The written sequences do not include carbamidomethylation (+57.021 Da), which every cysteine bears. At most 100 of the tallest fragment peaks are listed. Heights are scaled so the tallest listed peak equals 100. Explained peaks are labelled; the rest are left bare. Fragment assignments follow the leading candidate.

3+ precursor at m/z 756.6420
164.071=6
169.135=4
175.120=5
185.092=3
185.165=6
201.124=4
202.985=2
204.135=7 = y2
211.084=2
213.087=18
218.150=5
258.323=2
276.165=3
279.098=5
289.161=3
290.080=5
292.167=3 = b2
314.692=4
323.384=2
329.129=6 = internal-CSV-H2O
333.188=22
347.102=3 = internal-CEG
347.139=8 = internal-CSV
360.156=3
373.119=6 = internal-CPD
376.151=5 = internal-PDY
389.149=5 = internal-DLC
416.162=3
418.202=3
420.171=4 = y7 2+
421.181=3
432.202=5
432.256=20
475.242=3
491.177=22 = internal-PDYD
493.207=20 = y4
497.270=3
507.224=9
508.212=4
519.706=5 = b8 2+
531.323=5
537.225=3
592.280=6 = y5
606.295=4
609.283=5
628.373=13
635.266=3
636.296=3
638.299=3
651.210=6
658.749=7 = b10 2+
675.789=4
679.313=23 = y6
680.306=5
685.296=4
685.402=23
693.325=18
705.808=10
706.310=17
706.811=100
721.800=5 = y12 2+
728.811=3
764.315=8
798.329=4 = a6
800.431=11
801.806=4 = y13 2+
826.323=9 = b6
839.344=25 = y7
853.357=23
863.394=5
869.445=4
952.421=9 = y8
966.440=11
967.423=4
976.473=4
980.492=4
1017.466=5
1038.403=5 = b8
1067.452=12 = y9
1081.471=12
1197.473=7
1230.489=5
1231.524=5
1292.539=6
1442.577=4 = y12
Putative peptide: YKCS(fo)VCPDYDLCSVCEGK
Conf.: likely
Alternatives: none close
Precursor neutral mass: 2266.904 Da

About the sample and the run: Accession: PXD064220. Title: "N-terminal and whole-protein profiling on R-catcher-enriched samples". The sample was prepared from Homo sapiens. Sample conditions: material: cell line lysate, R-catcher-enriched proteins; treatment: R-catcher pull-down (N-terminal arginylation binder); extract: whole-protein tryptic digest, high-pH RPLC fractionated; fraction: high-pH fraction 10. Enzymatic digestion was performed using trypsin. Mass spectrometer Q Exactive, fragmentation HCD.